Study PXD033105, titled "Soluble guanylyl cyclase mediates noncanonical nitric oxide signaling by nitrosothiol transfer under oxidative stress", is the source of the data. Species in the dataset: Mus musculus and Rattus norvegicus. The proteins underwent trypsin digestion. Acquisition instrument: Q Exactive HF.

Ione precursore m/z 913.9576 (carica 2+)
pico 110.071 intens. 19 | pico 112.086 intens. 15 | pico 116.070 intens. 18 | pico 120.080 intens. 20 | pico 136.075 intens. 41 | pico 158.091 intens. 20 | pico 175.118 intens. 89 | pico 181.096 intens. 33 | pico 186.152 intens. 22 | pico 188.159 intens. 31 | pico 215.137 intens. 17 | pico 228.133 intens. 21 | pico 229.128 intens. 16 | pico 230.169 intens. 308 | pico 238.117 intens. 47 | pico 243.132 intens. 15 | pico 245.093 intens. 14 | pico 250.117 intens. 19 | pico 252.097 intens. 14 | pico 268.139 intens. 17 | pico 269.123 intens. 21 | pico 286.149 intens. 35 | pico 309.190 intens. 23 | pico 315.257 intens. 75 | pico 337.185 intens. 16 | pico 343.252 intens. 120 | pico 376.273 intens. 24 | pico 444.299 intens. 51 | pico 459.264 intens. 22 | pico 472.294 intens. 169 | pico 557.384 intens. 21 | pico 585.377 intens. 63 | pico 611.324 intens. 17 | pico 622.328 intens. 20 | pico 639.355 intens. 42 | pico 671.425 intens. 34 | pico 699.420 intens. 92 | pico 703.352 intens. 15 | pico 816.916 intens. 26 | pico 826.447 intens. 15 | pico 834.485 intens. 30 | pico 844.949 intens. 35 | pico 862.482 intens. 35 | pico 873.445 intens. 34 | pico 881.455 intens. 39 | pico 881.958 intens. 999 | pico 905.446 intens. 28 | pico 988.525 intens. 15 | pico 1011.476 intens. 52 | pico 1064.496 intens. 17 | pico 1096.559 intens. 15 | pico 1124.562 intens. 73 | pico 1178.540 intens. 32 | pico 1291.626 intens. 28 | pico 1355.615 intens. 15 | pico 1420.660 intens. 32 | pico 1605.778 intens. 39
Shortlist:
  [TMT6plex]-LELNYC[Methylthio]IPM[Oxidation]GVQR | high
Mass error: -4.7 ppm
Explained intensity: 79%
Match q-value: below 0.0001
Source protein: Sorting and assembly machinery component 50 homolog (Samm50, Q6AXV4)
Protein positions: 440-452
Organism: Rattus norvegicus
Order taken from the database: P8-M9, G10-Q12
Annotation: 112.086 [imm. R-NH3], 136.075 [imm. Y], 158.091 [y1-NH3], 175.118 [y1], 230.169 [whole tag], 286.149 [y2-NH3], 315.257 [a1], 343.252 [b1], 444.299 [a2], 459.264 [y4], 472.294 [b2], 557.384 [a3], 585.377 [b3], 639.355 [y6-CH4SO], 671.425 [a4], 699.420 [b4], 703.352 [y6], 834.485 [a5], 862.482 [b5], 881.958 [prec-CH4SO++], 905.446 [prec-NH3++], 1011.476 [b6], 1064.496 [y9-CH4SO], 1124.562 [b7], 1178.540 [y10-CH4SO], 1291.626 [y11-CH4SO], 1355.615 [y11], 1420.660 [y12-CH4SO]